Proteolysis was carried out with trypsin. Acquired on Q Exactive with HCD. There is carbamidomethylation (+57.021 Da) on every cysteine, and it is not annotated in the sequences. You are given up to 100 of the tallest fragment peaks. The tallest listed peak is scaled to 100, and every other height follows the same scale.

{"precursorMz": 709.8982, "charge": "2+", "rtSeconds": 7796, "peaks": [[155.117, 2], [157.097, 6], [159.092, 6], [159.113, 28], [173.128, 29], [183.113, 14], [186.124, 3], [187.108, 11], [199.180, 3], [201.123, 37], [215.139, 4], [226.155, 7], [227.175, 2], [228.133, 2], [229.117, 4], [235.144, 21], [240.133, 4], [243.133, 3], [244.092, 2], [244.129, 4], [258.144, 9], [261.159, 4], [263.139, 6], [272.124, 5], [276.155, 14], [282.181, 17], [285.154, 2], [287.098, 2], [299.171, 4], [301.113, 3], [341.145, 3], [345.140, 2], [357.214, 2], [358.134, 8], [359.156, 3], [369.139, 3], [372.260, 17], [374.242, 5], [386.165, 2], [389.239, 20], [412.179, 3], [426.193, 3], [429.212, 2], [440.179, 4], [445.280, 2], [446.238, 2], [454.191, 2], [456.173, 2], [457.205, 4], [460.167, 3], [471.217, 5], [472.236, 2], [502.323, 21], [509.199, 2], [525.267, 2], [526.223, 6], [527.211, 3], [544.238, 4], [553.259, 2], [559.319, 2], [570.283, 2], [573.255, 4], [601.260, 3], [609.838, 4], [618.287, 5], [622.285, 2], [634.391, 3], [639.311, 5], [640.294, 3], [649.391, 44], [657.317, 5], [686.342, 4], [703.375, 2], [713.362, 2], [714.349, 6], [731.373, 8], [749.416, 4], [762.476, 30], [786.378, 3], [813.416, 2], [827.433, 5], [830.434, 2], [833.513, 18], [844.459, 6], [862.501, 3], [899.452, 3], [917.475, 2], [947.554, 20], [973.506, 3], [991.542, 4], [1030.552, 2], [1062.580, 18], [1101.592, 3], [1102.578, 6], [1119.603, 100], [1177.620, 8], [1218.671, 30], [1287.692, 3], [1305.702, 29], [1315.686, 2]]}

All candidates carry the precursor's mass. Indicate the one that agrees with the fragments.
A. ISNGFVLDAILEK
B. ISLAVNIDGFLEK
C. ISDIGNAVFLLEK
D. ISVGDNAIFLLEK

ISVGDNAIFLLEK (D).

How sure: 0.99
Peak assignments:
* 157.097 = int. VG
* 159.113 = int. SV-CO
* 173.128 = a2+
* 183.113 = b2-H2O+
* 187.108 = int. SV
* 199.180 = int. LL-CO
* 201.123 = b2+
* 215.139 = int. LE-CO
* 227.175 = int. LL
* 243.133 = int. LE
* 244.129 = int. SVG
* 258.144 = y2-H2O+
* 261.159 = int. IF
* 272.124 = int. VGD
* 276.155 = y2+
* 282.181 = b3-H2O+
* 287.098 = int. GDN
* 299.171 = int. NAI
* 301.113 = int. DNA
* 357.214 = b4+
* 358.134 = int. GDNA
* 359.156 = int. SVGD
* 374.242 = int. IFL
* 386.165 = int. VGDN
* 389.239 = y3+
* 445.280 = int. AIFL
* 446.238 = int. NAIF
* 472.236 = b5+
* 502.323 = y4+
* 609.838 = y11++
* 639.311 = b7-H2O+
* 640.294 = b7-NH3+
* 649.391 = y5+
* 657.317 = b7+
* 762.476 = y6+
* 833.513 = y7+
* 899.452 = b9-H2O+
* 917.475 = b9+
* 947.554 = y8+
* 1030.552 = b10+
* 1062.580 = y9+
* 1101.592 = y10-H2O+
* 1102.578 = y10-NH3+
* 1119.603 = y10+
* 1218.671 = y11+
* 1287.692 = y12-H2O+
* 1305.702 = y12+